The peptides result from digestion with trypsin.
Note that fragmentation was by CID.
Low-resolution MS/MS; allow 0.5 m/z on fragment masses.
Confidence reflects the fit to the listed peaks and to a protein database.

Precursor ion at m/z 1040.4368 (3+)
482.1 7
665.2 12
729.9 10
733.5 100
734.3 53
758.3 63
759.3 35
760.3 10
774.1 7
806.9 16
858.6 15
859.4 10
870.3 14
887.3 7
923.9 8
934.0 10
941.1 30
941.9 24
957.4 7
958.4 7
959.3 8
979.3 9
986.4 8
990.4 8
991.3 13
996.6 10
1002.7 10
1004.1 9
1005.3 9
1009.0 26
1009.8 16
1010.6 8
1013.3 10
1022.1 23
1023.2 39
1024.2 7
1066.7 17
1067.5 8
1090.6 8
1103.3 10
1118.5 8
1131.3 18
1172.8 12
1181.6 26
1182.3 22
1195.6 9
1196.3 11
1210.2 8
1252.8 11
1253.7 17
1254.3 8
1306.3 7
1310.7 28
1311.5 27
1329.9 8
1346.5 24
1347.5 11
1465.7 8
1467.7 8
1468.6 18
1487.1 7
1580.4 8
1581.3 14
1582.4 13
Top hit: LADEADDEEDGDEGEAEKDEAQPSAQEVK - 90%
Modified residues: none | Formula: C124H191N33O61 | Precursor mass error: +0.9 ppm | Matched intensity: 31% | Bonds covered: 13 of 28 | Precursor neutral mass: 3118.289 Da | Stretches of unproven order: L1-A2, G11-E13, G14-A16, E17-E20, A21-Q22, P23-V28
Ions assigned:
| m/z | ion |
|---|---|
| 482.1 | b5-H2O |
| 729.9 | y13^2 |
| 758.3 | y7 |
| 759.3 | y7 M+1 |
| 858.6 | y16^2 |
| 941.1 | y26^3 |
| 957.4 | y9 |
| 979.3 | y27^3 |
| 1066.7 | y20^2 |
| 1103.3 | b10 |
| 1131.3 | y21^2 |
| 1181.6 | b22^2 |
| 1195.6 | y22^2 |
| 1310.7 | y24^2 |
| 1346.5 | y25^2 |
| 1487.1 | b28^2 |